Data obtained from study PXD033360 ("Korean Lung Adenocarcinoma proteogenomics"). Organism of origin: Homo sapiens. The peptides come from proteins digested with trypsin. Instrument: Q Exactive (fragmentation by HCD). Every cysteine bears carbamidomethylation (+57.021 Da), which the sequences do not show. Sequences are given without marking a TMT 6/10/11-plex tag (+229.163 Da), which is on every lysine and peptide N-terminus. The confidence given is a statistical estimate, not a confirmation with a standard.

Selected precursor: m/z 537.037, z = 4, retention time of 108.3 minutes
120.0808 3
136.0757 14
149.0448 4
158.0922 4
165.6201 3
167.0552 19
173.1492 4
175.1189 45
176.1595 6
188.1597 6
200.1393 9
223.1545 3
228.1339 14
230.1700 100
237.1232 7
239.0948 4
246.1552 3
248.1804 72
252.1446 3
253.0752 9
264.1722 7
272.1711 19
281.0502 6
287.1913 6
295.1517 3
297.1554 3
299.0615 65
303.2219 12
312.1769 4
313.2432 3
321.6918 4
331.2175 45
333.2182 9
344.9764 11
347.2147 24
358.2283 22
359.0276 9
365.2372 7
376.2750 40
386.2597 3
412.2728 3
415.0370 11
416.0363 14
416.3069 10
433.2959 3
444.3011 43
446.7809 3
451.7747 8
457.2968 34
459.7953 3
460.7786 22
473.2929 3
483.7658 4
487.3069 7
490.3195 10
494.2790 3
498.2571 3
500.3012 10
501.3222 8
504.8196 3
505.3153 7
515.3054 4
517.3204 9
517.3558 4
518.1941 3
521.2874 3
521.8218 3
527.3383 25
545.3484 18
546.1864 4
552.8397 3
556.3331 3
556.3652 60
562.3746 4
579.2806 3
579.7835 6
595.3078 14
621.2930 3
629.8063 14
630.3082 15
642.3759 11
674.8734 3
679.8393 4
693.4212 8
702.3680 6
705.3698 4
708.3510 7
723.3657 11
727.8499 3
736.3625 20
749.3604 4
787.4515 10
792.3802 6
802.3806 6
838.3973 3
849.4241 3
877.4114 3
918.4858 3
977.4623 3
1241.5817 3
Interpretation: QVVHLNLAEDCM[Oxidation]NK
Confidence: highly likely
Mods: oxidation on M12; Elemental formula: C85[13C]8H155N23[15N]2O28S2; Theoretical neutral mass: 2144.1124 Da; Matched intensity: 30%; Bonds covered: 10 of 13; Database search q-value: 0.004; Observed mass: 2144.119 Da
Annotated peaks:
* 230.1700 = whole tag
* 347.2147 = b4++
* 358.2283 = b1+
* 376.2750 = y1+
* 451.7747 = b6-H2O++
* 457.2968 = b2+
* 460.7786 = b6++
* 473.2929 = y2-NH3+
* 490.3195 = y2+
* 517.3204 = b7++
* 552.8397 = b8++
* 556.3652 = b3+
* 674.8734 = b10++
* 693.4212 = b4+
Likely also present: TLTQGGVTYRDQPWHR [z=4] - y1+ 175.1189, y2+ 312.1769, b2+ 444.3011, y3+ 498.2571, b3+ 545.3484, y4+ 595.3078, y5+ 723.3657, b6+ 787.4515, y6+ 838.3973